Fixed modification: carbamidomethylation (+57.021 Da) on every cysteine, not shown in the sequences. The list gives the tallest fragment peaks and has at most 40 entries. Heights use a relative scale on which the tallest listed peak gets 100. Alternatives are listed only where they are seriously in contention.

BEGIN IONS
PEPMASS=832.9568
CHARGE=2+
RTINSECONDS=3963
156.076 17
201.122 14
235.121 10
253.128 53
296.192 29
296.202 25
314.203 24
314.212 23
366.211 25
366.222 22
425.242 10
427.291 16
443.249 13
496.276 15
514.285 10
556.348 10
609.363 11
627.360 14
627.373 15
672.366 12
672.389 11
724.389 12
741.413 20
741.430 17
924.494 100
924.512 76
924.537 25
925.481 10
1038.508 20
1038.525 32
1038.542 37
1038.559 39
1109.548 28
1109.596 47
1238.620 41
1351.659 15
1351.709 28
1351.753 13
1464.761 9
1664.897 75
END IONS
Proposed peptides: {"LSILEANPNTFVLPH": "firm, 99%"}
Mods: none | Molecular formula: C77H121N19O22 | Matched intensity: 59% | Cleavages seen: 9 of 14 | Neutral mass: 1663.899 Da | Cleavage: one end was not made by the enzyme | Stretches of unproven order: L1-S2, P8-V12
Assignments:
y(1) +H	156.076
y(2) +P	253.128
y(3) +L	366.211
y(8)	924.494
y(9) +N	1038.542
y(10) +A	1109.596
y(11) +E	1238.620
y(12) +L	1351.709
y(13) +I	1464.761
b(2) +LS	201.122
b(3) +I	314.203
b(4) +L	427.291
b(6) +EA	627.373
b(7) +N	741.413
y(2)-H2O	235.121
b(3)-H2O	296.192
b(6)-H2O	609.363
b(7)-NH3	724.389
parent	1664.897
int. SILE	443.249
int. PNTFVL	672.366

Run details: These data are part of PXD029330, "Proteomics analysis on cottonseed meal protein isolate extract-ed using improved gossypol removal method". Biological source: Gossypium hirsutum. Alkaline protein extraction and acid precipitation, then 0.34 M phosphoric acid in 95% ethanol gossypol removal. Filter-based trypsin digestion. Nano-LC C18, 75 min gradient, TripleTOF 6600 data-dependent acquisition, top 30 precursors. Protein digestion was performed with trypsin. MS used: TripleTOF 6600.